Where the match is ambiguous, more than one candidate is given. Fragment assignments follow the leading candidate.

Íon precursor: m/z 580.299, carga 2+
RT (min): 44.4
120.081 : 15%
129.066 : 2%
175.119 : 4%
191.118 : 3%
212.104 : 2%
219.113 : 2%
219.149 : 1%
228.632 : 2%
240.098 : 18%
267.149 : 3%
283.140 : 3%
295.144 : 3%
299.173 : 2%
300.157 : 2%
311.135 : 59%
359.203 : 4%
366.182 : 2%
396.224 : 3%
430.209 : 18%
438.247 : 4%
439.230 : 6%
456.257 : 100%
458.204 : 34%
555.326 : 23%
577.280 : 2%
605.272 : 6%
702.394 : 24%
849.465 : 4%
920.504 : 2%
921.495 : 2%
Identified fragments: y(1)+ +R (175.119), y(3)+ +PS (359.203), y(4)+ +P (456.257), y(5)+ +V (555.326), y(6)+ +F (702.394), y(7)+ +F (849.465), y(8)+ +A (920.504), b(2)+ +(-17.03)-QQ (240.098), b(3)+ +A (311.135), b(4)+ +F (458.204), b(5)+ +F (605.272), y(4)-H2O+ (438.247), y(4)-NH3+ (439.230), a(2)+ (212.104), a(3)+ (283.140), a(4)+ (430.209), a(5)+ (577.280), internal AF-CO (191.118), internal AF (219.113), internal FF-CO (267.149), internal FF (295.144), internal AFF (366.182), imm. F (120.081)
Candidate: (-17.03)-QQAFFVPPSR, probability 0.99
PTMs: cyclisation to pyroglutamate on the N-terminus
Elemental formula: C55H78N14O14
Theoretical neutral mass: 1158.5822 Da
From protein: NAD-capped RNA hydrolase NUDT12 (NUDT12, Q9BQG2)
Precursor neutral mass: 1158.583 Da
Order not fixed by the main ion series: Q1-Q2, P8-S9

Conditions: Source species: Homo sapiens. The digest was prepared with trypsin. For these spectra the fragmentation method was HCD.